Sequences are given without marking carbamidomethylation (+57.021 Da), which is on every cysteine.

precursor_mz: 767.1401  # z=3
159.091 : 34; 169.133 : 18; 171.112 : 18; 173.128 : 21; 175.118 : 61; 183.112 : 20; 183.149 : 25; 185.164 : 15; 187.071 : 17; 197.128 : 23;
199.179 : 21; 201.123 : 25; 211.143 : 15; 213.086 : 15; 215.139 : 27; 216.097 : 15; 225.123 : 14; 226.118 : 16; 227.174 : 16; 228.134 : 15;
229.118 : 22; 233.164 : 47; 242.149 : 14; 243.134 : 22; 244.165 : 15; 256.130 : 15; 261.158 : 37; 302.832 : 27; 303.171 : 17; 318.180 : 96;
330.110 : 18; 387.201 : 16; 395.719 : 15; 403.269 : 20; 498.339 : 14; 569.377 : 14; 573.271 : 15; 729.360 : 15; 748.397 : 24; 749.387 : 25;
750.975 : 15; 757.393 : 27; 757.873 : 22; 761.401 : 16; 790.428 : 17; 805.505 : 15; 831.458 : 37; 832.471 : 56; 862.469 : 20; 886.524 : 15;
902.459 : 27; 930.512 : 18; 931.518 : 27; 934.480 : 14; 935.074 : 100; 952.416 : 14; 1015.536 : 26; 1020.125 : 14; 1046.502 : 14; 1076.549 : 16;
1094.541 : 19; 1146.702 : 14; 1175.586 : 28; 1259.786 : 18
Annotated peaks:
175.118 → y1 +R
498.339 → y4 +PLL
569.377 → y5 +A
805.505 → y7 +HV
1146.702 → y10 +VNK
1259.786 → y11 +L
750.975 → y14²⁺ +GAL
935.074 → y18²⁺
1020.125 → y20²⁺ +GL
261.158 → b2 +IF
318.180 → b3 +G
233.164 → a2
228.134 → int(GLG)
242.149 → int(LGA)
256.130 → int(PTG)
Candidate peptides:
1. IFGLPTGLGALLVNKHVAPLLR	90%
Monoisotopic mass: 2298.3940 Da; Share of listed intensity explained: 32%; Cleavages seen: 10 of 21; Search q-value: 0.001; From protein: Molybdenum cofactor sulfurase (Mocos, Q14CH1); Order not shown by the fragments: I1-F2, P5-L8, G9-L11, V13-K15, H16-V17, P19-L21

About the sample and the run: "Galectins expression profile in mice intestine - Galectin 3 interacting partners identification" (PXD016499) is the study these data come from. Source species: Mus musculus. Sample conditions: strain: C57BL/6; material: jejunum enterocytes. The enzyme used for digestion was trypsin. Spectra were acquired by HCD fragmentation.